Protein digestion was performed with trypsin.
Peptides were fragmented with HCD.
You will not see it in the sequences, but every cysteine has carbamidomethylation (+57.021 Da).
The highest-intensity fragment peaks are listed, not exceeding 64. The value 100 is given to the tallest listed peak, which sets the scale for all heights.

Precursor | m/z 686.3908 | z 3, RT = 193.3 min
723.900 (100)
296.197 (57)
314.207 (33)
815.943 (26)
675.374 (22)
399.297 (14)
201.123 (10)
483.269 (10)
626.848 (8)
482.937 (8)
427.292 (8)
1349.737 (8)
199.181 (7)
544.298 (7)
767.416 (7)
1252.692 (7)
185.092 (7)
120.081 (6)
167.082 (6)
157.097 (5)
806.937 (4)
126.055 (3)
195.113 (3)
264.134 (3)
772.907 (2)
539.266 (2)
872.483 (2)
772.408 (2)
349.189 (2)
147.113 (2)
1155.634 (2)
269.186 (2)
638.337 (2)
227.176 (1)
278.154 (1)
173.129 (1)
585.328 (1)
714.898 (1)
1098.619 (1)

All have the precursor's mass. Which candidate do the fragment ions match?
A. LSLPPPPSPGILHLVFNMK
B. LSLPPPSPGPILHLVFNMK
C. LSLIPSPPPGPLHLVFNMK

Choose C, LSLIPSPPPGPLHLVFNMK.

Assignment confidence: very high, 99%
Fragment assignments: y1 at 147.113; y2 at 278.154; y4 at 539.266; y5 at 638.337; y9 at 1098.619; y10 at 1155.634; y11 at 1252.692; y11++ at 626.848; y12 at 1349.737; y12++ at 675.374; y13++ at 723.900; y14++ at 767.416; y15++ at 815.943; y16++ at 872.483; b2 at 201.123; b3 at 314.207; b4 at 427.292; y15-H2O++ at 806.937; b3-H2O at 296.197; a2 at 173.129; a4 at 399.297; internal PS-CO at 157.097; internal PS-H2O at 167.082; internal PS at 185.092; internal PP at 195.113; internal LI-CO at 199.181; internal LI at 227.176; internal PPPG at 349.189; F immonium at 120.081